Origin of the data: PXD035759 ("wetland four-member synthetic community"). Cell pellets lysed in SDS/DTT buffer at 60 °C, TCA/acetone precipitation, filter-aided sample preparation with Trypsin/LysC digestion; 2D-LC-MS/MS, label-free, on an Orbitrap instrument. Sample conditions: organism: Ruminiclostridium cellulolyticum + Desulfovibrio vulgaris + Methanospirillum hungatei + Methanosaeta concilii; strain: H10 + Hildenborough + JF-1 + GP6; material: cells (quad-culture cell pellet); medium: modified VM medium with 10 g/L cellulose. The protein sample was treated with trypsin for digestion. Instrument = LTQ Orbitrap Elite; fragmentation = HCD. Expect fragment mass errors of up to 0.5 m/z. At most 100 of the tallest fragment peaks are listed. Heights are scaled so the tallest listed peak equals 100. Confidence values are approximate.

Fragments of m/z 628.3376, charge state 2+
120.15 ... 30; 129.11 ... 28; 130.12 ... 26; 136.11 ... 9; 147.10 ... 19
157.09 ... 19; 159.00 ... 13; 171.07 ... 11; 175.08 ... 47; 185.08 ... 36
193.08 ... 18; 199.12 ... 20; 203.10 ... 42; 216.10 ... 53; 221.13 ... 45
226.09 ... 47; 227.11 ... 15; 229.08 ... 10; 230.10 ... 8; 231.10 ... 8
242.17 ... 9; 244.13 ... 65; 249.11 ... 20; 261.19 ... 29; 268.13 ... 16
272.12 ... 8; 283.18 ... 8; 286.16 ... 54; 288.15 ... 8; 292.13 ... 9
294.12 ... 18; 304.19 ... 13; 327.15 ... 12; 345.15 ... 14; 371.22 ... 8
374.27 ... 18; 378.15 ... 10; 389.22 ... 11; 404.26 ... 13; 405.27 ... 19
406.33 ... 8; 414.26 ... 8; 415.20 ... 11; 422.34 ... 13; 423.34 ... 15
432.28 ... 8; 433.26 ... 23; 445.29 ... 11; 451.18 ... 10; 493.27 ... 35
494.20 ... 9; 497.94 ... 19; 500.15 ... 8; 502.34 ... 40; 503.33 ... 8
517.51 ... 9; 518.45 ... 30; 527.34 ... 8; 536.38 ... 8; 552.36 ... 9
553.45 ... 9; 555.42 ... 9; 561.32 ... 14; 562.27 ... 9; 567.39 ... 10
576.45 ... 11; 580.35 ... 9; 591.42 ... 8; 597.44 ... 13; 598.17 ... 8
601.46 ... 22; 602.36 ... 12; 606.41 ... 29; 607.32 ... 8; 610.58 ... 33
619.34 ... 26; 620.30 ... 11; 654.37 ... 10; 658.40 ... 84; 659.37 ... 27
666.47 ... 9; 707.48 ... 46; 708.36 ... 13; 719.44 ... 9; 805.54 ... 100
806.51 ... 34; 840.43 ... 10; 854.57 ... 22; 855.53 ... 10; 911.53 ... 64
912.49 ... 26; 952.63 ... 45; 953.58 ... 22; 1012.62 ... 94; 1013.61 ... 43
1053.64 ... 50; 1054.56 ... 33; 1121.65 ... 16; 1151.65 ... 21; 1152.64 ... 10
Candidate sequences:
- TTTFFGVGAINK | 0.99
Modified residues: none
Calculated mass: 1254.6608 Da
Intensity explained: 44%
Cleavages seen: 10 of 11
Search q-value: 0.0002
Protein: Iron-containing alcohol dehydrogenase (Ccel_0894, B8I8N3)
Taxon: Ruminiclostridium cellulolyticum
Stretches of unproven order: none
Identified fragments:
805.54 y8
658.40 y7
244.13 y2-NH3
286.16 b3-H2O
1053.64 y10
175.08 a2
952.63 y9
203.10 b2
502.34 y5
185.08 b2-H2O
806.51 y8 isotope
1054.56 y10 isotope
120.15 imm(F)
261.19 y2
129.11 y1-H2O
659.37 y7 isotope
619.34 p-H2O++
433.26 b4-H2O
601.46 y6
953.58 y9 isotope
147.10 y1
374.27 y3
423.34 a4
304.19 b3
445.29 y4
451.18 b4
580.35 b5-H2O
527.34 y10++
503.33 y5 isotope
598.17 b5